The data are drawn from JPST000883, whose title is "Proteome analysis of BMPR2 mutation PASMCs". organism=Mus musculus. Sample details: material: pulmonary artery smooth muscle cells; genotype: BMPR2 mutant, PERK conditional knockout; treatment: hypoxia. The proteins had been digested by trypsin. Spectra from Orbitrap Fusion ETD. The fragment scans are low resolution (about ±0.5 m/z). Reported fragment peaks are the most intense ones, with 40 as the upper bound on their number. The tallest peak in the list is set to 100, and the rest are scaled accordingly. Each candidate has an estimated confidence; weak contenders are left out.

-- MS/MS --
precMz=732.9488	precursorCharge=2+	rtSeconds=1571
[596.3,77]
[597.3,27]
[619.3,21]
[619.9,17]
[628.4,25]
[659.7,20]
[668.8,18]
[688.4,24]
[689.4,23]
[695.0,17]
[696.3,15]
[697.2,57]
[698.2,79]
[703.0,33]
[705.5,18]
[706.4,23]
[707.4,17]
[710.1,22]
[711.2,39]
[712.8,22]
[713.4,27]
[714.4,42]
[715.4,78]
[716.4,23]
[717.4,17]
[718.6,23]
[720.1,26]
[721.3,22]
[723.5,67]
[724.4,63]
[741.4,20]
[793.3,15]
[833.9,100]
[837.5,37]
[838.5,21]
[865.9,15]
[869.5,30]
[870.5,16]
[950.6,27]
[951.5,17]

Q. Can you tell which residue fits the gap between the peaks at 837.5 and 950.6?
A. The step is 113.1; leucine or isoleucine (L/I) has residue mass 113.1 and matches it.

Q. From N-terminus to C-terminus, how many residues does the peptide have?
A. 13 amino acid residues.

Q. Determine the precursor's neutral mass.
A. M = (m/z − 1.00728) × 2 = 1463.883 Da.

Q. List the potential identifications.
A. KVESALIKPINPR - almost certain, 99%

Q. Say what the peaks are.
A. 596.3 (y5) | 597.3 (y5 M+1) | 628.4 (b6) | 668.8 (y12(2+)) | 741.4 (b7) | 837.5 (y7) | 838.5 (y7 M+1) | 869.5 (b8) | 870.5 (b8 M+1) | 950.6 (y8) | 951.5 (y8 M+1)